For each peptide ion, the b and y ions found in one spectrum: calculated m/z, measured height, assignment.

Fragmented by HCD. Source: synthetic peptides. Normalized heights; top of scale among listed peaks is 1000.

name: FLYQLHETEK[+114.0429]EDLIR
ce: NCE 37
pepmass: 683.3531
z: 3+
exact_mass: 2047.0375
mass_to_charge: [175.119, 261.160, 288.203, 401.287, 516.314, 552.282, 645.357, 692.347, 748.889, 887.495, 894.450, 1016.537, 1117.585, 1246.627, 1383.686, 1496.770]
int: [640, 450, 150, 730, 410, 80, 450, 720, 240, 410, 400, 330, 930, 1000, 460, 210]
ann: ["y1", "b2", "y2", "y3", "y4", "b4", "y5", "y10^2", "y11^2", "y6", "y13^2", "y7", "y8", "y9", "y10", "y11"]

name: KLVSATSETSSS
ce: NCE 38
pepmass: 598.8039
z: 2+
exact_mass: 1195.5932
mass_to_charge: [106.050, 193.082, 242.186, 280.114, 341.255, 381.162, 408.727, 428.287, 459.251, 499.324, 510.204, 600.372, 687.404, 698.284, 816.446, 917.494, 1004.526, 1091.558]
int: [420, 1000, 110, 90, 410, 40, 20, 160, 40, 270, 10, 280, 280, 20, 430, 170, 90, 10]
ann: ["y1", "y2", "b2", "y3", "b3", "y4", "b8^2", "b4", "b9^2", "b5", "y5", "b6", "b7", "y7", "b8", "b9", "b10", "b11"]

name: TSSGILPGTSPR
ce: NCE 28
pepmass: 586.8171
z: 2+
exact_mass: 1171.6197
mass_to_charge: [189.087, 307.666, 333.140, 359.204, 364.208, 446.225, 517.273, 559.309, 614.326, 727.410, 840.494, 897.515, 984.547]
int: [60, 50, 60, 20, 40, 120, 30, 80, 1000, 400, 50, 100, 130]
ann: ["b2", "y6^2", "b4", "y3", "y7^2", "b5", "y5", "b6", "y6", "y7", "y8", "y9", "y10"]

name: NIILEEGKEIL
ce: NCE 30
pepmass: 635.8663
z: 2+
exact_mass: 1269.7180
mass_to_charge: [132.102, 228.134, 245.186, 341.218, 454.302, 502.324, 513.777, 559.345, 570.319, 688.388, 769.409, 817.430, 897.504, 930.514, 1026.547, 1043.598]
int: [780, 1000, 250, 470, 60, 50, 70, 170, 50, 140, 60, 260, 390, 270, 400, 260]
ann: ["y1", "b2", "y2", "b3", "b4", "y4", "b9^2", "y5", "b10^2", "y6", "b7", "y7", "b8", "y8", "b9", "y9"]

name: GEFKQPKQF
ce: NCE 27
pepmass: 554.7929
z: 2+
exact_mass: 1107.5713
mass_to_charge: [166.086, 187.071, 294.145, 334.140, 388.227, 408.224, 422.240, 461.761, 472.253, 519.293, 526.282, 590.293, 647.351, 687.346, 775.446, 815.441, 922.515, 943.500]
int: [110, 370, 450, 120, 130, 50, 110, 990, 1000, 780, 60, 810, 230, 70, 280, 480, 300, 50]
ann: ["y1", "b2", "y2", "b3", "y6^2", "b7^2", "y3", "y7^2", "b8^2", "y4", "y8^2", "b5", "y5", "b6", "y6", "b7", "y7", "b8"]

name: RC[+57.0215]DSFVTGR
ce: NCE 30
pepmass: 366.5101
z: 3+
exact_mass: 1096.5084
mass_to_charge: [159.073, 175.119, 232.140, 317.139, 333.188, 432.166, 432.257, 519.198, 579.325, 666.266, 765.335]
int: [40, 390, 140, 30, 1000, 400, 620, 640, 80, 440, 30]
ann: ["b2^2", "y1", "y2", "b2", "y3", "b3", "y4", "b4", "y5", "b5", "b6"]

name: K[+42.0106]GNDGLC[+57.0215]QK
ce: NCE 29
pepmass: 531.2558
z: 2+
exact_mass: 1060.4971
mass_to_charge: [147.113, 228.134, 275.171, 342.177, 435.202, 457.204, 458.203, 514.226, 548.286, 605.308, 627.310, 720.334, 787.340, 834.377, 891.399, 915.399]
int: [340, 520, 230, 290, 560, 330, 20, 100, 90, 610, 100, 420, 20, 650, 1000, 20]
ann: ["y1", "b2", "y2", "b3", "y3", "b4", "b8^2", "b5", "y4", "y5", "b6", "y6", "b7", "y7", "y8", "b8"]

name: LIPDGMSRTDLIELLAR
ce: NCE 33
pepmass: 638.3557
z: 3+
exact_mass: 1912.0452
mass_to_charge: [175.119, 227.175, 246.156, 324.228, 359.240, 472.324, 543.766, 601.367, 643.875, 709.395, 714.451, 737.906, 795.419, 827.535, 843.946, 900.488, 942.562, 1043.609]
int: [60, 90, 20, 10, 30, 70, 10, 130, 50, 30, 30, 540, 460, 50, 1000, 10, 20, 10]
ann: ["y1", "b2", "y2", "b3", "y3", "y4", "b10^2", "y5", "y11^2", "y12^2", "y6", "y13^2", "y14^2", "y7", "y15^2", "y16^2", "y8", "y9"]

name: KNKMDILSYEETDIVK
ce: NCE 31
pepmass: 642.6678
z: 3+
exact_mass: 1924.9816
mass_to_charge: [147.113, 246.181, 359.265, 365.699, 371.240, 422.241, 465.758, 474.292, 498.748, 502.281, 575.340, 617.308, 704.383, 730.392, 833.425, 843.476, 930.508, 996.488, 1083.520, 1093.571, 1196.604]
int: [190, 160, 100, 60, 50, 70, 90, 90, 100, 60, 220, 250, 480, 1000, 720, 370, 250, 370, 610, 40, 50]
ann: ["y1", "y2", "y3", "b6^2", "b3", "b7^2", "b8^2", "y4", "y8^2", "b4", "y5", "b5", "y6", "b6", "y7", "b7", "b8", "y8", "y9", "b9", "y10"]

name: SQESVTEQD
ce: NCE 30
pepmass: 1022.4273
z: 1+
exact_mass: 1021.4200
mass_to_charge: [216.098, 262.103, 345.140, 432.173, 492.194, 632.289]
int: [1000, 880, 1000, 480, 250, 200]
ann: ["b2", "y2", "b3", "b4", "y4", "b6"]

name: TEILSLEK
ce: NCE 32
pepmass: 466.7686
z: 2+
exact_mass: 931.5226
mass_to_charge: [147.113, 231.098, 276.155, 295.181, 344.182, 389.239, 476.271, 589.356, 702.440, 831.482]
int: [140, 880, 200, 10, 80, 130, 480, 610, 1000, 140]
ann: ["y1", "b2", "y2", "y5^2", "b3", "y3", "y4", "y5", "y6", "y7"]

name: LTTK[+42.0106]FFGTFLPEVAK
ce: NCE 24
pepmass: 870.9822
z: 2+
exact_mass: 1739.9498
mass_to_charge: [147.113, 215.139, 218.150, 317.218, 419.229, 486.292, 543.314, 633.361, 656.398, 713.392, 762.411, 780.429, 803.466, 814.440, 904.514, 961.535, 1085.567, 1108.604, 1198.651, 1255.672, 1425.778, 1523.814]
int: [120, 60, 210, 190, 110, 170, 1000, 240, 210, 240, 190, 170, 240, 40, 180, 920, 120, 990, 220, 880, 120, 50]
ann: ["y1", "b2", "y2", "y3", "b7^2", "b4", "y5", "b5", "y6", "y12^2", "b13^2", "b6", "y7", "y14^2", "y8", "y9", "b9", "y10", "b10", "y11", "y12", "b13"]

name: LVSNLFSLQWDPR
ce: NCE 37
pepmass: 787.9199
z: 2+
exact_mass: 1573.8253
mass_to_charge: [175.119, 213.160, 272.172, 300.192, 414.235, 527.319, 573.278, 701.337, 814.421, 901.453, 1048.521, 1161.605, 1275.648, 1362.680]
int: [80, 80, 1000, 10, 30, 20, 10, 30, 30, 100, 120, 30, 10, 50]
ann: ["y1", "b2", "y2", "b3", "b4", "b5", "y4", "y5", "y6", "y7", "y8", "y9", "y10", "y11"]

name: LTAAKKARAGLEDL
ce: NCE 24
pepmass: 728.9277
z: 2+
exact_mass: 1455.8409
mass_to_charge: [605.867, 621.862, 663.380, 672.386, 844.452, 972.547]
int: [333, 333, 1000, 500, 167, 333]
ann: ["b12^2", "y12^2", "b13^2", "y13^2", "y8", "y9"]